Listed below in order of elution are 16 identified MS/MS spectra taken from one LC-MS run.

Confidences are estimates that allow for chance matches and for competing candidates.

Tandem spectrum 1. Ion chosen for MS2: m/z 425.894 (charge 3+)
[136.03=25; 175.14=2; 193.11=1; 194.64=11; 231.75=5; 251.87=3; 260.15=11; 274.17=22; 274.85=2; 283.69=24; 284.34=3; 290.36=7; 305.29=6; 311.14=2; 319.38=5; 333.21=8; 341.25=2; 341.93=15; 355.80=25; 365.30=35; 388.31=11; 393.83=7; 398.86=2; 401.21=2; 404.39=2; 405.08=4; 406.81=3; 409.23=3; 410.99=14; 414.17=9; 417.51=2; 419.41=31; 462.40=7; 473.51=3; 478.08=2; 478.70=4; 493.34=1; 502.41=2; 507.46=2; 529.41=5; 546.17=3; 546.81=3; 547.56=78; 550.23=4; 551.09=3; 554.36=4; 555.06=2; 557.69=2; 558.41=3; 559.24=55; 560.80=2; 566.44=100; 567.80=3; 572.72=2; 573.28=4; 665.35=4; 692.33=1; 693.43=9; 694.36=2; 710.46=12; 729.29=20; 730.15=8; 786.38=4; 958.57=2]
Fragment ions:
y1 +R	175.14
y2 +D	290.36
y5 +VTG	547.56
y5²⁺	274.17
y6 +Y	710.46
y6²⁺	355.80
b1 +[TMTpro]-N	419.41
b2 +F	566.44
b2²⁺	283.69
b3 +Y	729.29
b3²⁺	365.30
y5-H2O	529.41
y6-NH3	693.43
imm. Y	136.03
y6-NH3 M+1	694.36
b3 M+1	730.15
Candidate: [TMTpro]-NFYVTGDR
P(correct): 95%
Molecular formula: C51[13C]7H87N13[15N]2O17; Theoretical neutral mass: 1274.6580 Da; Backbone bonds with an ion: 5 of 7

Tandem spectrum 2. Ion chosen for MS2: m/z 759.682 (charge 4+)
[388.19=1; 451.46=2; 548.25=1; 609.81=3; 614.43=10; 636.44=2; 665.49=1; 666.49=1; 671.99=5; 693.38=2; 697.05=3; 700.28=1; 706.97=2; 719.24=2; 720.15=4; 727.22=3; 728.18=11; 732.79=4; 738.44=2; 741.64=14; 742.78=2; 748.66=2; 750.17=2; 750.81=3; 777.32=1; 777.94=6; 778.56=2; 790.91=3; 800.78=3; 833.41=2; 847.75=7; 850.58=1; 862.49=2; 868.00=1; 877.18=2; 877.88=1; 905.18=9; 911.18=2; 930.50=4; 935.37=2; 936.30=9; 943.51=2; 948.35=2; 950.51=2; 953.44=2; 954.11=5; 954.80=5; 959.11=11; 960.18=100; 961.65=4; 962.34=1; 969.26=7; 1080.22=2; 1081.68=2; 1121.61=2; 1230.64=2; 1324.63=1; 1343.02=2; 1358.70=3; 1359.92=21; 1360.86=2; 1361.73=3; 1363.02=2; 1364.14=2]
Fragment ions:
y5²⁺	614.43
y6²⁺ +D	671.99
y8²⁺ +PD	777.94
b3 +[TMTpro]-TTE	636.44
b4 +G	693.38
b9²⁺	741.64
b11²⁺ +PD	847.75
b12²⁺ +D	905.18
b7-H2O	930.50
Candidate: [TMTpro]-TTEGPSATK[TMTpro]PDDK[TMTpro]EQSK[TMTpro]
P(correct): 99%
Molecular formula: C106[13C]28H223N25[15N]8O44; Theoretical neutral mass: 3034.6929 Da; Backbone bonds with an ion: 5 of 16

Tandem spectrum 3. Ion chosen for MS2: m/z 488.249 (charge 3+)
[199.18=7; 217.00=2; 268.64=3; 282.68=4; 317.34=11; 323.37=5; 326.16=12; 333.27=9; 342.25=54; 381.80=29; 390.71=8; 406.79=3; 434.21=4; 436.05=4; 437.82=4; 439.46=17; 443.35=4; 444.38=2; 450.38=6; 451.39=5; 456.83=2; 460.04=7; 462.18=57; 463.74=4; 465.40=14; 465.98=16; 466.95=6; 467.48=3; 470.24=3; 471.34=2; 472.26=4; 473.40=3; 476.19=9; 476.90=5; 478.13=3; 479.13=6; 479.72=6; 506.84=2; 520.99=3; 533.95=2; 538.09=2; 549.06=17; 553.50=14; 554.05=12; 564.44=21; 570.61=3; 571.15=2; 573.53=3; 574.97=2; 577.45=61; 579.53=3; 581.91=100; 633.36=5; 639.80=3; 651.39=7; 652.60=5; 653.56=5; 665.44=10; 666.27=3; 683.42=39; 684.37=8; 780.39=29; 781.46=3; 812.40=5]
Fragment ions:
y5	683.42
y5²⁺	342.25
y6 +E	812.40
y6²⁺	406.79
y7²⁺ +S	450.38
b1 +[TMTpro]-C[Carbamidomethyl]	465.40
b2 +V	564.44
b3 +S	651.39
b4 +E	780.39
b4²⁺	390.71
b5²⁺ +P	439.46
y5-H2O	665.44
y5-H2O²⁺	333.27
b3-H2O	633.36
b4-H2O²⁺	381.80
y5-H2O M+1	666.27
y5 M+1	684.37
b4 M+1	781.46
Candidate: [TMTpro]-C[Carbamidomethyl]VSEPTFYR
P(correct): 99%
Molecular formula: C59[13C]7H100N14[15N]2O19S; Theoretical neutral mass: 1461.7247 Da; Backbone bonds with an ion: 5 of 8

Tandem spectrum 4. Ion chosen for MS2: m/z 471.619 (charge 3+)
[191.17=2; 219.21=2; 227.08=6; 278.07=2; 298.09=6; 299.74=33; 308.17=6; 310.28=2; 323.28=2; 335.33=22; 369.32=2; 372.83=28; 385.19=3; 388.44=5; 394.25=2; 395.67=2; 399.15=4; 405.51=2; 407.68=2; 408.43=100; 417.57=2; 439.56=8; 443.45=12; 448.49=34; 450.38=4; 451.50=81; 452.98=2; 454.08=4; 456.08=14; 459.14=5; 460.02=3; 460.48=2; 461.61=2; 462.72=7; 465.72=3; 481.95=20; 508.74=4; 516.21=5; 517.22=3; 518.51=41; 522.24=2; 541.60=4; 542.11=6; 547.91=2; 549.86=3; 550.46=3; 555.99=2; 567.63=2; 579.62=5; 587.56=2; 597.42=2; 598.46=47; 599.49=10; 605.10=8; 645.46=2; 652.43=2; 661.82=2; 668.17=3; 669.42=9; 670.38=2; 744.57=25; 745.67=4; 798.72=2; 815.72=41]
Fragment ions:
y1 +K[TMTpro]	451.50
y2 +F	598.46
y2²⁺	299.74
y3 +A	669.42
y3²⁺	335.33
y4 +E	798.72
y5²⁺ +P	448.49
b2 +[TMTpro]-NV	518.51
b4 +PE	744.57
b4²⁺	372.83
b5 +A	815.72
b5²⁺	408.43
b6²⁺ +F	481.95
a3	587.56
y2 M+1	599.49
y3 M+1	670.38
b4 M+1	745.67
Candidate: [TMTpro]-NVPEAFK[TMTpro]
P(correct): 99%
Molecular formula: C53[13C]14H107N11[15N]4O17; Theoretical neutral mass: 1411.8320 Da; Backbone bonds with an ion: 5 of 6

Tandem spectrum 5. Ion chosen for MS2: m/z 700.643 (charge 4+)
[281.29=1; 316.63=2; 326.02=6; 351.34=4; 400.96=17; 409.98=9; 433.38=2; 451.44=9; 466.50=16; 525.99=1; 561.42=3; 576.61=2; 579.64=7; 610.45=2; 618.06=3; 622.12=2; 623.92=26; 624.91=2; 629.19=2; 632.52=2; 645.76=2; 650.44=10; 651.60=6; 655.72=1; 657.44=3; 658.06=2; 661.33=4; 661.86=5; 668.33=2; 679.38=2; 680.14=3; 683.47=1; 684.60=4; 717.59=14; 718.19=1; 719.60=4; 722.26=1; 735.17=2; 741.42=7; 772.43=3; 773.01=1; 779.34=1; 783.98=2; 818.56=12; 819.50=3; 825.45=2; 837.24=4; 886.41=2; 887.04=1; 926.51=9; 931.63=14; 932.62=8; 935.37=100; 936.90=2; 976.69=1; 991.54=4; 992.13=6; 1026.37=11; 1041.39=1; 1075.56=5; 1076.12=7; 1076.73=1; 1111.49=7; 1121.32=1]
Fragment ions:
y1 +K[TMTpro]	451.44
y3 +AQ	650.44
y8²⁺	622.12
y9²⁺ +A	657.44
y11²⁺ +TE	772.43
y12²⁺ +E	837.24
y14²⁺ +PV	935.37
y14³⁺	623.92
y15²⁺ +L	991.54
b5	719.60
b6 +V	818.56
b6²⁺	409.98
b7 +L	931.63
b7²⁺	466.50
b17²⁺	1026.37
b6 M+1	819.50
b7 M+1	932.62
Candidate: [TMTpro]-QAGASVLPVETEAQEHVVAQK[TMTpro]
P(correct): 99%
Molecular formula: C110[13C]14H205N29[15N]4O39; Theoretical neutral mass: 2798.5424 Da; Backbone bonds with an ion: 10 of 20

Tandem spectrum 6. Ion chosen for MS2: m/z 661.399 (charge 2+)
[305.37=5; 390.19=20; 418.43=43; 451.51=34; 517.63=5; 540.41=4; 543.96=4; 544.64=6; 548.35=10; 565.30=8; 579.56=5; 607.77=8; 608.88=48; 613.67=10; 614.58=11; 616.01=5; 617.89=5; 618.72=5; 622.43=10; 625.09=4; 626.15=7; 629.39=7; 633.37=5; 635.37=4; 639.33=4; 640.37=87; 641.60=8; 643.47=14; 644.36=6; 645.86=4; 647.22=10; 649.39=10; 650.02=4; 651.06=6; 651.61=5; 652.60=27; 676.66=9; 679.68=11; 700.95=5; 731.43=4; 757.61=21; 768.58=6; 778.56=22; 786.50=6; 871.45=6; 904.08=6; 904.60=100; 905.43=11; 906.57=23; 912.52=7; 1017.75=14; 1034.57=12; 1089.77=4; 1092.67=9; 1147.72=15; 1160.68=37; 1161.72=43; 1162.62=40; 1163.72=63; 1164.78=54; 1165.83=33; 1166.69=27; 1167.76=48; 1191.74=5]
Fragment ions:
y5	643.47
y7 +GG	757.61
y8 +F	904.60
b1 +[TMTpro]-I	418.43
b2 +F	565.30
b3 +G	622.43
b5 +GV	778.56
b6 +Q	906.57
b7 +Q	1034.57
b8 +L	1147.72
p-H2O²⁺	652.60
y5 M+1	644.36
y8 M+1	905.43
Candidate: [TMTpro]-IFGGVQQLR
P(correct): 99%
Molecular formula: C54[13C]7H101N15[15N]2O15; Theoretical neutral mass: 1320.7839 Da; Backbone bonds with an ion: 8 of 8

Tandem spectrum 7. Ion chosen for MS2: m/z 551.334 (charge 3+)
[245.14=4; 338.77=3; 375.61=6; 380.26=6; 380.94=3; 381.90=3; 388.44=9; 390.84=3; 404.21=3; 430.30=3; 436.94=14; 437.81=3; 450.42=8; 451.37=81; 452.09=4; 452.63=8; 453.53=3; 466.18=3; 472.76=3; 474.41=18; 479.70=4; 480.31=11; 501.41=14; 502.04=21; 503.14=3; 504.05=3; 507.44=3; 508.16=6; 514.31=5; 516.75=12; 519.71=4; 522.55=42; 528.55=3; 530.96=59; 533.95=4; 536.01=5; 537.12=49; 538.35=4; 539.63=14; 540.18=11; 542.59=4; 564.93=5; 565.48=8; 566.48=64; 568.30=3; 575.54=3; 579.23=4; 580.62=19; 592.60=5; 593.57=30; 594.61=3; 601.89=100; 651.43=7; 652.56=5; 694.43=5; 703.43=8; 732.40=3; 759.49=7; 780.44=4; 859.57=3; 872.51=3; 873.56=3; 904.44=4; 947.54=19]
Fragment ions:
y1 +K[TMTpro]	451.37
y2 +E	580.62
y3 +A	651.43
y4 +E	780.44
y4²⁺	390.84
b4	759.49
b5 +L	872.51
b5²⁺	436.94
b6²⁺ +E	501.41
b7²⁺ +A	537.12
b2-H2O	514.31
Candidate: [TMTpro]-LNQVLEAEK[TMTpro]
P(correct): 90%
Molecular formula: C61[13C]14H128N14[15N]4O22; Theoretical neutral mass: 1650.9802 Da; Backbone bonds with an ion: 5 of 8

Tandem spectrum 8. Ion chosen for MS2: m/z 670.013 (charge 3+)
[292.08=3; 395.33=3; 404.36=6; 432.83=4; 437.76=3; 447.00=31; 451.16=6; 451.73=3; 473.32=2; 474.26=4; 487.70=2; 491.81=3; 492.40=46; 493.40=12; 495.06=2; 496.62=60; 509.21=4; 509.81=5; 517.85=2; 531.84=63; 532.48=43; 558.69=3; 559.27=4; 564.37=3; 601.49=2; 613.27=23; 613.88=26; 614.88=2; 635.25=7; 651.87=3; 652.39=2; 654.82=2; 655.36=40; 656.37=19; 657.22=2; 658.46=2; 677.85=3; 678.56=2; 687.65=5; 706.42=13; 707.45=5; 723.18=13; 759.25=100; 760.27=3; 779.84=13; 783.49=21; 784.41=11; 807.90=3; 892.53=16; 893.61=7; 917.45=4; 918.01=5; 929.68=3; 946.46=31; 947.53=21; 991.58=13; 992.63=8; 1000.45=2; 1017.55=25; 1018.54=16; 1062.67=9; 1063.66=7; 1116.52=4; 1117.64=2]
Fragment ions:
y3 +GYR	395.33
y4 +P	492.40
y5 +Y	655.36
y6 +Q	783.49
y7 +Y	946.46
y8 +A	1017.55
y8²⁺	509.21
y9 +V	1116.52
y10²⁺ +W	651.87
b1 +[TMTpro]-V	404.36
b5	706.42
b6 +W	892.53
b6²⁺	447.00
b7 +V	991.58
b7²⁺	496.62
b8 +A	1062.67
b8²⁺	531.84
b9²⁺ +Y	613.27
b11²⁺ or y13²⁺	759.25
y4 M+1	493.40
y5 M+1	656.37
b5 M+1	707.45
y6 M+1	784.41
b6 M+1	893.61
y7 M+1	947.53
b7 M+1	992.63
y8 M+1	1018.54
b8 M+1	1063.66
y9 M+1	1117.64
Candidate: [TMTpro]-VSSGAWVAYQYPGYR
P(correct): 99%
Molecular formula: C88[13C]7H135N21[15N]2O25; Theoretical neutral mass: 2007.0175 Da; Backbone bonds with an ion: 9 of 14

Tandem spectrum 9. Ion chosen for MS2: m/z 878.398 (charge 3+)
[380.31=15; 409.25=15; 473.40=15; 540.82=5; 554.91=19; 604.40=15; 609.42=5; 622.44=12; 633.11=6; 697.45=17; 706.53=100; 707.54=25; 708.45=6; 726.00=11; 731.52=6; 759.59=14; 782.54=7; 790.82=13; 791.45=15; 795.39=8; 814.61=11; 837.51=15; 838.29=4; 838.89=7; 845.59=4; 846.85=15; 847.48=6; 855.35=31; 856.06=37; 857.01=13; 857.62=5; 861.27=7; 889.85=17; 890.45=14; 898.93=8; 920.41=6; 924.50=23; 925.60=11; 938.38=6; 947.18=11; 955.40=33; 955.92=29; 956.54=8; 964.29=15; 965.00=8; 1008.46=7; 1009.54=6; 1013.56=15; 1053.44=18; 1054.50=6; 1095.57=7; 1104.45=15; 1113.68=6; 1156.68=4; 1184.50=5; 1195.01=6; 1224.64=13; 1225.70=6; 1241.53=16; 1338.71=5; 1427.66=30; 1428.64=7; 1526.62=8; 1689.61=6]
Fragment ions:
y3 +SFR	409.25
y5 +SL	609.42
y6 +P	706.53
y7 +M	837.51
y8 +S	924.50
y9 +E	1053.44
b6	1008.46
b7 +S	1095.57
b8 +E	1224.64
b9 +N	1338.71
b11²⁺ +NQ	790.82
b12²⁺ +E	855.35
b13²⁺ +S	898.93
b14²⁺ +M	964.29
b18²⁺	1156.68
b13-H2O²⁺	889.85
b14-H2O²⁺	955.40
b12-H2O²⁺ or b12-NH3²⁺	846.85
y6 M+1	707.54
y8 M+1	925.60
b6 M+1	1009.54
y9 M+1	1054.50
b8 M+1	1225.70
Candidate: [TMTpro]-LMDDNDSENNQESMPSLSFR
P(correct): 99%
Molecular formula: C101[13C]7H170N28[15N]2O42S2; Theoretical neutral mass: 2632.1706 Da; Backbone bonds with an ion: 11 of 19

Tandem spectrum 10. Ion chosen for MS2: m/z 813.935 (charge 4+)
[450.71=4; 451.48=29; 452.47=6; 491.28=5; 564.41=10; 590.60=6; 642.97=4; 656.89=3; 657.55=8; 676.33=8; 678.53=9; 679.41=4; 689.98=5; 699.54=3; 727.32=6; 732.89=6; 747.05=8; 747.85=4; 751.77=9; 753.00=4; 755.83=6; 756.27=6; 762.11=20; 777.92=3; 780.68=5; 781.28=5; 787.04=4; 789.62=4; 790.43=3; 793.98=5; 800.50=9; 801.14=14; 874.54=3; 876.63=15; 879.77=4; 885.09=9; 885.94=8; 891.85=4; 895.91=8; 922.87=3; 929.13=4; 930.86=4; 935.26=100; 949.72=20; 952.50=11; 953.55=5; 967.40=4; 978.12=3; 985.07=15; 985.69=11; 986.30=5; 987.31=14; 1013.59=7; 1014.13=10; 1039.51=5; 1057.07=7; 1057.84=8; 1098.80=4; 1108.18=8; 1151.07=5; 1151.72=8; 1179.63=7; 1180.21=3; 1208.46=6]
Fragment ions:
y1 +K[TMTpro]	451.48
y2 +L	564.41
y3 +N	678.53
y6 +GGC[Carbamidomethyl]	952.50
y7 +S	1039.51
b14²⁺	885.09
b15²⁺ +E	949.72
b16²⁺ +A	985.07
b17²⁺ +G	1013.59
y1 M+1	452.47
y3 M+1	679.41
y6 M+1	953.55
Candidate: [TMTpro]-VVAGVLHLGNIDFEEAGSTSGGC[Carbamidomethyl]NLK[TMTpro]
P(correct): 99%
Molecular formula: C129[13C]14H232N34[15N]4O45S; Theoretical neutral mass: 3251.7106 Da; Backbone bonds with an ion: 9 of 25

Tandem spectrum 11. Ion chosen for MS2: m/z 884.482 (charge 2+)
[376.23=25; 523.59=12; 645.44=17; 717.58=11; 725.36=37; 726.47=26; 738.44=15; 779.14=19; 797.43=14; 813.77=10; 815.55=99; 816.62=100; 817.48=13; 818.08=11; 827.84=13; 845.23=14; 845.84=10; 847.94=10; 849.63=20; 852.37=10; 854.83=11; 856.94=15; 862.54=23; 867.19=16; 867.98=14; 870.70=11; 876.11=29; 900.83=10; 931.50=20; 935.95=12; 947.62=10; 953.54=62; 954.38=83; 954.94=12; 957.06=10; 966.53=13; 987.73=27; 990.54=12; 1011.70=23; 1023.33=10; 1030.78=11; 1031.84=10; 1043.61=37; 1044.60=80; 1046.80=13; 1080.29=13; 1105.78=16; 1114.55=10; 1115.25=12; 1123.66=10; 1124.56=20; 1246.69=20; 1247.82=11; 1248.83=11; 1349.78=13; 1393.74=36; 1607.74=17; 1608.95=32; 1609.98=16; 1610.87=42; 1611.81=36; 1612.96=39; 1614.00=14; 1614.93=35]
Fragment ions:
y7	645.44
y9 +GI	815.55
y11 +LD	1043.61
b1 +[TMTpro]-A	376.23
b4 +FSD	725.36
b6 +LD	953.54
b8 +GI	1123.66
Candidate: [TMTpro]-AFSDLDGIGSVLGGR
P(correct): 90%
Molecular formula: C71[13C]7H127N19[15N]2O25; Theoretical neutral mass: 1766.9488 Da; Backbone bonds with an ion: 4 of 14

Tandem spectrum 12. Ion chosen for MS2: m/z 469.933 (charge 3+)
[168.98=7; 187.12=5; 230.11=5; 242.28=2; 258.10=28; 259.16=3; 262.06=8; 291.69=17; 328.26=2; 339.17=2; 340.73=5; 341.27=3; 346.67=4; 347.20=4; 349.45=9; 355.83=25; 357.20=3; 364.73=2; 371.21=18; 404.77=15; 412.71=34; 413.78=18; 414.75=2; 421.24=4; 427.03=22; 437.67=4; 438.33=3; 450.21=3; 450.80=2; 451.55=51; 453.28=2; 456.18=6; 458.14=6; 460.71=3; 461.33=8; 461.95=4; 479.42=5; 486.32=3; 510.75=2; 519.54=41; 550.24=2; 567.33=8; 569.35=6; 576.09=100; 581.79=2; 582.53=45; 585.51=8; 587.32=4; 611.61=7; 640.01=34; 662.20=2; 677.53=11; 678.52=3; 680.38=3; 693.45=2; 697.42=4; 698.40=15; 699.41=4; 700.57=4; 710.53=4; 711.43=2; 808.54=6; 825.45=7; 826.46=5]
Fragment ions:
y1 +K[TMTpro]	451.55
y2 +M	582.53
y2²⁺	291.69
y3 +Q	710.53
y3²⁺	355.83
y4²⁺ +L	412.71
y5²⁺ +V	461.95
y6²⁺ +D	519.54
y7²⁺ +L	576.09
y8²⁺ +A	611.61
y9²⁺ +G	640.01
b2 +[Acetyl]-SG	187.12
b3 +A	258.10
b4 +L	371.21
b5 +D	486.32
b6 +V	585.51
b7 +L	698.40
b8-H2O²⁺	404.77
a3	230.11
b7 M+1	699.41
y3 M+1	711.43
Candidate: [Acetyl]-SGALDVLQMK[TMTpro]
P(correct): 99%
Molecular formula: C55[13C]7H107N13[15N]2O19S; Theoretical neutral mass: 1406.7764 Da; Backbone bonds with an ion: 9 of 9

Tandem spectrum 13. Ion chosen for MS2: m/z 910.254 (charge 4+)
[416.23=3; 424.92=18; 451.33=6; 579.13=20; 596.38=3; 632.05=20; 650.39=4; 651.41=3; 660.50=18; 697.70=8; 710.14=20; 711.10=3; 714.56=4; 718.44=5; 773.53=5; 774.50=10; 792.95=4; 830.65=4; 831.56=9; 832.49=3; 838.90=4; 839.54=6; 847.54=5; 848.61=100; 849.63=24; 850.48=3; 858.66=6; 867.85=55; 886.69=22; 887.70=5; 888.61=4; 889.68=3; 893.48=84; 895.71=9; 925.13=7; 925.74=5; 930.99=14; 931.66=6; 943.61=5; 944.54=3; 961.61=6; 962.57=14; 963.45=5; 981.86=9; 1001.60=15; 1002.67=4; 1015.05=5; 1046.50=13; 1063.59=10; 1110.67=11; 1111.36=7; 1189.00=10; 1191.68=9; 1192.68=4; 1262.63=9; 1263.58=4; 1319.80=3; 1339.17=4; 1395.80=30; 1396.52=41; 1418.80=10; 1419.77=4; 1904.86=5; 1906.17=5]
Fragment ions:
y1 +K[TMTpro]	451.33
y3 +AQ	650.39
y5 +PT	848.61
y5²⁺	424.92
y6 +I	961.61
y10²⁺	867.85
y11²⁺ +D	925.13
y12²⁺ +L	981.86
y14²⁺ +EE	1110.67
y16²⁺ +GV	1189.00
b4	718.44
b5 +L	831.56
b6 +M	962.57
b7 +T	1063.59
b8 +Q	1191.68
b9 +A	1262.63
b9²⁺	632.05
b10 +G	1319.80
b10²⁺	660.50
b11 +V	1418.80
b11²⁺	710.14
b12²⁺ +E	774.50
b13²⁺ +E	838.90
b14²⁺ +L	895.71
b15 +D	1904.86
b16²⁺ +P	1001.60
y6-H2O	943.61
b14-H2O²⁺	886.69
y13²⁺ or b7-NH3	1046.50
b5 M+1	832.49
y5 M+1	849.63
b6 M+1	963.45
b8 M+1	1192.68
b9 M+1	1263.58
b11 M+1	1419.77
Candidate: [TMTpro]-NIADLMTQAGVEELDPENK[TMTpro]IPTAQK[TMTpro]
P(correct): 99%
Molecular formula: C140[13C]21H268N34[15N]6O51S; Theoretical neutral mass: 3636.9854 Da; Backbone bonds with an ion: 17 of 24

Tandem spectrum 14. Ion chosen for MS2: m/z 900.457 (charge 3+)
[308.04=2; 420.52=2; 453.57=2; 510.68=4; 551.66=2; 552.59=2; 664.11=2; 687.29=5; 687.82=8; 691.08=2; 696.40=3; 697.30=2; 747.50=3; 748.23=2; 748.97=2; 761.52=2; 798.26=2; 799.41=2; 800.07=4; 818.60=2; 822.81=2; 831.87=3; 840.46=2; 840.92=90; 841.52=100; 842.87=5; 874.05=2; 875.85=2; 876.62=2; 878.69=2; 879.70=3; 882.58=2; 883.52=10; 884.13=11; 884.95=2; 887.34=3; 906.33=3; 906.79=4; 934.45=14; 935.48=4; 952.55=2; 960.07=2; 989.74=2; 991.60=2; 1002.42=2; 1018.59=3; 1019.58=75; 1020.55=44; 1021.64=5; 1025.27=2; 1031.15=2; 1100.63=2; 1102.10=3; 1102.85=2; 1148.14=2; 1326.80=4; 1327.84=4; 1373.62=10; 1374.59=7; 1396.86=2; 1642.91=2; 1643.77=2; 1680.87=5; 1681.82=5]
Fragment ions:
y8	934.45
y12	1373.62
y12²⁺	687.29
y15 +PPL	1680.87
y15²⁺	840.92
b3 +[TMTpro]-DFE	696.40
b6 +PLL	1019.58
b9 +PPL	1326.80
b13²⁺	883.52
a6	991.60
y8 M+1	935.48
b6 M+1	1020.55
y12 M+1	1374.59
y15 M+1	1681.82
Candidate: [TMTpro]-DFEPLLPPLPDNIPDSEEAMR
P(correct): 90%
Molecular formula: C114[13C]7H188N26[15N]2O39S; Theoretical neutral mass: 2698.3485 Da; Backbone bonds with an ion: 4 of 20

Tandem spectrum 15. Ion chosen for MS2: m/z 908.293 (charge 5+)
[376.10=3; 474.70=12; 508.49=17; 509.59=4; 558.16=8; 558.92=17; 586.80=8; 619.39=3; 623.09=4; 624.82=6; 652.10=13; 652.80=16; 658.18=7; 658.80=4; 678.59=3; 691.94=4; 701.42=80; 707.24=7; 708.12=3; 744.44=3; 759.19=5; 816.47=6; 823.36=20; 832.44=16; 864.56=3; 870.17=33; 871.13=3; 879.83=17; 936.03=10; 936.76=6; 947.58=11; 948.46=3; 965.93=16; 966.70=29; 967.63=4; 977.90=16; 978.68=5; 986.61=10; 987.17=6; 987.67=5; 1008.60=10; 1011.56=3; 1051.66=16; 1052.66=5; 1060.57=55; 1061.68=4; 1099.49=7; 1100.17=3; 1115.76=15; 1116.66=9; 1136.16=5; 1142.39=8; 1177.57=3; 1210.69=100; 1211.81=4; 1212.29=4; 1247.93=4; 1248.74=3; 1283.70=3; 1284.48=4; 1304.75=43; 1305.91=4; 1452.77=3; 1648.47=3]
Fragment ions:
y2 +GK[TMTpro]	508.49
y6	947.58
y6²⁺	474.70
y8 +PA	1115.76
y20²⁺	1283.70
b9²⁺	823.36
b11²⁺ +LL	936.03
b12²⁺ +T	986.61
b13²⁺ +F	1060.57
b16²⁺ +PDY	1247.93
b12-H2O²⁺	977.90
b10²⁺ or a3	879.83
y2 M+1	509.59
y6 M+1	948.46
y8 M+1	1116.66
Candidate: [TMTpro]-K[TMTpro]LGDNTYPFLLTFPDYLPC[Carbamidomethyl]SVMLQPAPQDVGK[TMTpro]
P(correct): 90%
Molecular formula: C191[13C]21H329N41[15N]6O57S2; Theoretical neutral mass: 4536.4259 Da; Backbone bonds with an ion: 8 of 31

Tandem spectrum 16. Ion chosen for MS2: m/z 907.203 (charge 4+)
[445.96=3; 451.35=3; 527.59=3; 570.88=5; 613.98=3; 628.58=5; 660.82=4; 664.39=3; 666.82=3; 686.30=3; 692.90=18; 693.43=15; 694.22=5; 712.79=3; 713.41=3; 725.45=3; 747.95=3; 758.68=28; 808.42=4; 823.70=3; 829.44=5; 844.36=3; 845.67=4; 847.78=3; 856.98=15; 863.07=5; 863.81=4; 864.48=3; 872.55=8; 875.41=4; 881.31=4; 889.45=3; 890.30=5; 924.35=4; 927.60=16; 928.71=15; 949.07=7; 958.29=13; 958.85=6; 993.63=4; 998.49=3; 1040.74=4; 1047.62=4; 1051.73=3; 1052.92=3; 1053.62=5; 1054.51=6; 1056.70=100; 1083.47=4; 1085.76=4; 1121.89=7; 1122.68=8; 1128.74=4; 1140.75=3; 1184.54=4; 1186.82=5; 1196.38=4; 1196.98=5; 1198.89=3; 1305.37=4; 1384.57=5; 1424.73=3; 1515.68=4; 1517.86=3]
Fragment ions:
y5	686.30
y8 +PGS	927.60
y9 +I	1040.74
y17²⁺	958.29
b6	924.35
b7 +E	1053.62
b10 +SDE	1384.57
b10²⁺	692.90
b11 +M	1515.68
b11²⁺	758.68
b8-H2O	1122.68
Candidate: [TMTpro]-QTSSSEESDEMPVPDSESVFIIPGSVLLWR
P(correct): 90%
Molecular formula: C153[13C]7H250N36[15N]2O55S; Theoretical neutral mass: 3624.7830 Da; Backbone bonds with an ion: 8 of 29

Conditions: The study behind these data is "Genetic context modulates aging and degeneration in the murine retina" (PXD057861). Species: Mus musculus. Recorded for this sample: material: retina; mixed conditions: nine mouse strains at 4, 12 and 18 months, both sexes, plus pooled carrier channel. Proteolytic enzyme: trypsin. Fragmentation was carried out by CID, with Orbitrap Eclipse as the instrument. Fragment tolerance: 0.5 m/z.